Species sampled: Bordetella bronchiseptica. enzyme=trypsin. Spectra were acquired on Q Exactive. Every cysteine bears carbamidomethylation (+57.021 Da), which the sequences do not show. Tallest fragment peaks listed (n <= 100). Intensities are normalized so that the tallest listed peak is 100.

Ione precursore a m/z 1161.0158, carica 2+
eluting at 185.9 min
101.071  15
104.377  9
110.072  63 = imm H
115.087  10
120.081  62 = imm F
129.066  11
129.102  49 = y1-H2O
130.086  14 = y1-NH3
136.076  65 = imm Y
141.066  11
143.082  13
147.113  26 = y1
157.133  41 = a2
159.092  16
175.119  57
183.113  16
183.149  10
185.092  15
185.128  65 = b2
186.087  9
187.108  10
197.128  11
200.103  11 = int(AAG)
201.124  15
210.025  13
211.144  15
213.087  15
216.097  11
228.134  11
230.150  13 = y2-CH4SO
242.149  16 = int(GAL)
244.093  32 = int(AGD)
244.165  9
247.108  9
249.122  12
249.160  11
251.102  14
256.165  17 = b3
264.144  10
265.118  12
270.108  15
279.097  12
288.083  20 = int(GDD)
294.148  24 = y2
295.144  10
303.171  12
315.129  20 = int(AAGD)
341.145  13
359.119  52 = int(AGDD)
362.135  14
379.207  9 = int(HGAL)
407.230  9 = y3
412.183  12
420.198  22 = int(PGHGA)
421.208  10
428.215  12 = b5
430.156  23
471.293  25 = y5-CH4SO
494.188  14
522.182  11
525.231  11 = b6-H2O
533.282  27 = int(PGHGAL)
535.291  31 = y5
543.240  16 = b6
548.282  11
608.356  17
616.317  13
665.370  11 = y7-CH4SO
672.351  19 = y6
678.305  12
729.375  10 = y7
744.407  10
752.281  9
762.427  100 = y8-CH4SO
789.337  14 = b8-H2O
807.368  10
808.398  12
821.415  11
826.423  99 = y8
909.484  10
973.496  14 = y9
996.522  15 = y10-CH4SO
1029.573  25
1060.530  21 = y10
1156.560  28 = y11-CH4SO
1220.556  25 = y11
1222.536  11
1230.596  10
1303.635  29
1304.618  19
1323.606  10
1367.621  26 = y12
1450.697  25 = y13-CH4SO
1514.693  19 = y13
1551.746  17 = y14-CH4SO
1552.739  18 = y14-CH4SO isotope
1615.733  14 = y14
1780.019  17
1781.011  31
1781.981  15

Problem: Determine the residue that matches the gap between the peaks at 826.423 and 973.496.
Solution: A gap of 147.073 fits phenylalanine (F), residue mass 147.068.

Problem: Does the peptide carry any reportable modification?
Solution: Yes, the peptide is modified: oxidation on M20.

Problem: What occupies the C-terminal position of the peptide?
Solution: Lysine (K).

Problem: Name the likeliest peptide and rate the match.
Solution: LAAGDDYTFFCSFPGHGALM(ox)K - 99%

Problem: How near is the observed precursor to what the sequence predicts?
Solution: From the calculated m/z, 1161.0219, an error of -5.3 ppm follows.

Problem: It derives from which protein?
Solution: Azurin (BB3856, P0A321), residues 123 to 143.

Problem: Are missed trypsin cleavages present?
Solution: There are none.

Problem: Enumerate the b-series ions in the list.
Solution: b2, b3, b5 and b6.